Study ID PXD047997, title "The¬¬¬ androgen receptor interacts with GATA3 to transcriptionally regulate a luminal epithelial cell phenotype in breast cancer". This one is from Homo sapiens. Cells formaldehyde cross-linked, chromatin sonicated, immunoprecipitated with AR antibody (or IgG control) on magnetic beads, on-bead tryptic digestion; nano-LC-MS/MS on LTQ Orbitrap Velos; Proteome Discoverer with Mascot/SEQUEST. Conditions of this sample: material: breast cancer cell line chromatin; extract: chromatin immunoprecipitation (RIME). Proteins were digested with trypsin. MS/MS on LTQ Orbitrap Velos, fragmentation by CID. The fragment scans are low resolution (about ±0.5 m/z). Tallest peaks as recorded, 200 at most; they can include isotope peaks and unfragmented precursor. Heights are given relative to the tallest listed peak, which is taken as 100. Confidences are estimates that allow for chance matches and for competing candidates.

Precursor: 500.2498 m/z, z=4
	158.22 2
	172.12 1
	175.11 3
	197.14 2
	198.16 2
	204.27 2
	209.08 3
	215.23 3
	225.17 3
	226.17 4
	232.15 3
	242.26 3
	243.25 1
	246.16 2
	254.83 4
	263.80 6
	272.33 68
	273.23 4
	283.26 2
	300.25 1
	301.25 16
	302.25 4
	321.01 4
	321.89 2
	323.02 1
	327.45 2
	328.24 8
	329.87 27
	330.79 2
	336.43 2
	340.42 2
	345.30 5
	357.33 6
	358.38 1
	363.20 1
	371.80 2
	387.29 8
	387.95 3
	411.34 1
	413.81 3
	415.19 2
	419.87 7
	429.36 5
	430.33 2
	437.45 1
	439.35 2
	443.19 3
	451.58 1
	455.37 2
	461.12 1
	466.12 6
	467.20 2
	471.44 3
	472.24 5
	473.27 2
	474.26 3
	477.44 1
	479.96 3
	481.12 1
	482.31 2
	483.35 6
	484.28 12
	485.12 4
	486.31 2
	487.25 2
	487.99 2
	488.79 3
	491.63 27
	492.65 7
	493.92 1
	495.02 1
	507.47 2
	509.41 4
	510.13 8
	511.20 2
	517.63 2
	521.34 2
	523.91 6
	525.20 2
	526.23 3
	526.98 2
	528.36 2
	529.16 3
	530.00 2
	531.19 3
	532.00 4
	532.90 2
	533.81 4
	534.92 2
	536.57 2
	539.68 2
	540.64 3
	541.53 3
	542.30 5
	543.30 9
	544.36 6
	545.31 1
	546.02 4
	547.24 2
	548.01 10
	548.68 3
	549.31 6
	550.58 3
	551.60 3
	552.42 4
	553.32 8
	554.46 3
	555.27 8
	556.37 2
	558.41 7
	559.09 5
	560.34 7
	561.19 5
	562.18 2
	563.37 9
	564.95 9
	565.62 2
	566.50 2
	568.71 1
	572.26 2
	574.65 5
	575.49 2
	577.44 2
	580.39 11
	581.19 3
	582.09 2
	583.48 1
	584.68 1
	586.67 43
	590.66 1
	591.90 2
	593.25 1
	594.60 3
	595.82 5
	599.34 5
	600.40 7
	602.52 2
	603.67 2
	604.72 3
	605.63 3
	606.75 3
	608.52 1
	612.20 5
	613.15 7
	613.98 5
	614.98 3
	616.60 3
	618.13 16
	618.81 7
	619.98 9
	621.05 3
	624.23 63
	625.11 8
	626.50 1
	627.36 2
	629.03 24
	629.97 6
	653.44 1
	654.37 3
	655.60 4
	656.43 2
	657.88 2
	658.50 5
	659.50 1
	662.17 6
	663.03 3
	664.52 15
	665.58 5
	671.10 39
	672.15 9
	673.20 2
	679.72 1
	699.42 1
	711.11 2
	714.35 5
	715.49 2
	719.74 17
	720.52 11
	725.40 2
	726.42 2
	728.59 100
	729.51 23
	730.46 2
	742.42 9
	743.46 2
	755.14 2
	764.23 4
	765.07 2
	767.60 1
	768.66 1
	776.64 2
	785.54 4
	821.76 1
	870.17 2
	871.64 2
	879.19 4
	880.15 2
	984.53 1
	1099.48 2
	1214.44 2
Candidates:
* KLN[+0.9840]DAQAPKEEDNN[+0.9840]KPGK, low, 55%
* KLN[+0.9840]DAQAPKEEDN[+0.9840]NKPGK, very low, 20%
* KLNDAQ[+0.9840]APKEEDN[+0.9840]NKPGK, very low, 15%
* KLNDAQ[+0.9840]APKEEDNN[+0.9840]KPGK, very low, 5%
Positional isomers that this scan does not fully resolve.
Source protein: Immunoglobulin G-binding protein A (spa, P38507) | Position in protein: 319-336 | Observed mass: 1996.970 Da
Ion assignments under the best match: 301.25 y3, 429.36 y4, 329.87 y6^2+, 580.39 y10^2+, 629.03 y11^2+, 664.52 y12^2+, 728.59 y13^2+, 548.01 y15^3+, 586.67 y16^3+, 624.23 y17^3+, 242.26 b2, 357.33 b3, 472.24 b4, 543.30 b5, 272.33 b5^2+, 742.42 b7, 484.28 b9^2+, 671.10 b12^2+, 619.98 y11-H2O^2+, 618.13 b17^3+ or y17-H2O^3+, 358.38 b3 iso1, 473.27 b4 iso1, 743.46 b7 iso1